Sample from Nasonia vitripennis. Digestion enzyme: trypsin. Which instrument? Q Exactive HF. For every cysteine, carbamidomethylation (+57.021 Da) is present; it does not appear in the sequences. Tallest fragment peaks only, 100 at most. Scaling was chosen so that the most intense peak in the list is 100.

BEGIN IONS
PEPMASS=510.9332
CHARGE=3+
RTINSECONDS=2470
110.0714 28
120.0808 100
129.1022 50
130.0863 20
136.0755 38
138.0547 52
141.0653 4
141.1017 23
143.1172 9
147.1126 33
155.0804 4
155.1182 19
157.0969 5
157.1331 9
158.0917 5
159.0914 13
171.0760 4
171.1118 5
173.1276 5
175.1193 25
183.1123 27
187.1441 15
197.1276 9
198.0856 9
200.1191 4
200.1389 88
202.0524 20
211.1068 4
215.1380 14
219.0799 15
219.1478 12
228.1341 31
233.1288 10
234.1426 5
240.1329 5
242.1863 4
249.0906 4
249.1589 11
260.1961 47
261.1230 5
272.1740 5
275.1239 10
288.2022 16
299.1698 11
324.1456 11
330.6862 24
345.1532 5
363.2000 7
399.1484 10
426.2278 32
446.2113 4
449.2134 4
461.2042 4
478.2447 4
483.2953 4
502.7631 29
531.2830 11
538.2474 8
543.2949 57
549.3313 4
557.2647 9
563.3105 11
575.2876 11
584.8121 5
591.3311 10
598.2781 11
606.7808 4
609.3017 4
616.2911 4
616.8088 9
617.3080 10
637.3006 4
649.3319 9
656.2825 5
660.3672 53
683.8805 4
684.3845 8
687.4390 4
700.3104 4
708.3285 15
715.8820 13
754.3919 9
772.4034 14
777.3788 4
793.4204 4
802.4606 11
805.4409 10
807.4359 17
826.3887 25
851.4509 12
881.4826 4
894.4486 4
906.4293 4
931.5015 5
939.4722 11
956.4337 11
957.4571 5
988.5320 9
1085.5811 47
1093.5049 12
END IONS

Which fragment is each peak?
147.1126 = y1; 260.1961 = y2; 687.4390 = y6; 802.4606 = y7; 931.5015 = y8; 988.5320 = y9; 1085.5811 = y10; 543.2949 = y10 2+; 616.8088 = y11 2+; 228.1341 = b2; 299.1698 = b3; 446.2113 = b4; 129.1022 = y1-H2O; 130.0863 = y1-NH3; 242.1863 = y2-H2O; 584.8121 = y11-CH4SO 2+; 211.1068 = b2-NH3; 200.1389 = a2; 399.1484 = internal PGED; 598.2781 = internal PGEDAK; 617.3080 = y11 2+ isotope

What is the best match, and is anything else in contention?
NLAM(+15.99)PGEDAKLDLK
Confidence: firm
Runners-up: none
Another precursor seems to contribute: QSFPSITSR [z=2] - 175.1193 = y1; 363.2000 = y3; 563.3105 = y5; 660.3672 = y6; 807.4359 = y7